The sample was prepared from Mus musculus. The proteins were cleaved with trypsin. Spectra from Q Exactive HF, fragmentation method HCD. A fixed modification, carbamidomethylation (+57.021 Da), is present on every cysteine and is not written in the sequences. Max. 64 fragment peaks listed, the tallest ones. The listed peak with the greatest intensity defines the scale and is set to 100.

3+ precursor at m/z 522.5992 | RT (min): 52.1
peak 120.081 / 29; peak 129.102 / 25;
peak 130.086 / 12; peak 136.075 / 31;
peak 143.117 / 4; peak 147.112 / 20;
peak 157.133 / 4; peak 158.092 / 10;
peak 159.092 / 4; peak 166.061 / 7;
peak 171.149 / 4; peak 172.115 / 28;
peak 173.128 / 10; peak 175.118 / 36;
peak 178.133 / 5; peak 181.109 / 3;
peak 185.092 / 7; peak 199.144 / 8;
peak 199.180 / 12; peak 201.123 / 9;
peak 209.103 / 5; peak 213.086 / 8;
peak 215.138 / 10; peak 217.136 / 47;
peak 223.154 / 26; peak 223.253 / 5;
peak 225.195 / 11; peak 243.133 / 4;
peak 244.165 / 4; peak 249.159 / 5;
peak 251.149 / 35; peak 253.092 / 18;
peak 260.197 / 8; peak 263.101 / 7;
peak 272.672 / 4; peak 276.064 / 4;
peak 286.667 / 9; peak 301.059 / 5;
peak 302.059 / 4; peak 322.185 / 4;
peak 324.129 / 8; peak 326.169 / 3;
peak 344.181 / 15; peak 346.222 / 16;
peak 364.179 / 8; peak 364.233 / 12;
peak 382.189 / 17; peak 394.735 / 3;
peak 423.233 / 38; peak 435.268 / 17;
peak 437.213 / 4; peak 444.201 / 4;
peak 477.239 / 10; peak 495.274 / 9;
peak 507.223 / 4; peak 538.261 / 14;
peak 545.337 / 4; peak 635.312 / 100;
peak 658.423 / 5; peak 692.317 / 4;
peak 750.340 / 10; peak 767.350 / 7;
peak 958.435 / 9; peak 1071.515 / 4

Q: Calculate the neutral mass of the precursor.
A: 1564.776 Da, found by subtracting 1.00728 from the m/z and multiplying the difference by 3.

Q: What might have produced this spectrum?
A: {"MIHLLAHDPDFTR": 0.99}

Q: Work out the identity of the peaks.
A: {"120.081": "Imm-F", "158.092": "y1-NH3", "175.118": "y1", "181.109": "internal AH-CO", "185.092": "internal DP-CO", "209.103": "internal AH", "213.086": "internal DP", "217.136": "a2", "223.154": "internal IH-CO", "251.149": "internal IH", "253.092": "internal HD", "263.101": "internal DF", "322.185": "internal LAH", "324.129": "internal AHD", "364.179": "b3-H2O", "364.233": "internal IHL", "382.189": "b3", "423.233": "y3", "435.268": "internal HLLA", "437.213": "internal LAHD", "444.201": "y7++", "495.274": "b4", "538.261": "y4", "635.312": "y5", "750.340": "y6", "958.435": "y8", "1071.515": "y9"}

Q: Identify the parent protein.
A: Sister chromatid cohesion protein PDS5 homolog A (Pds5a, Q6A026), residues 1004 to 1016.

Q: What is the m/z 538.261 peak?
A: m/z 538.261 corresponds to y4, i.e. the last 4 residues (DFTR), charge 1+.

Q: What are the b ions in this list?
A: b3 and b4.

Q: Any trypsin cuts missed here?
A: No site was missed.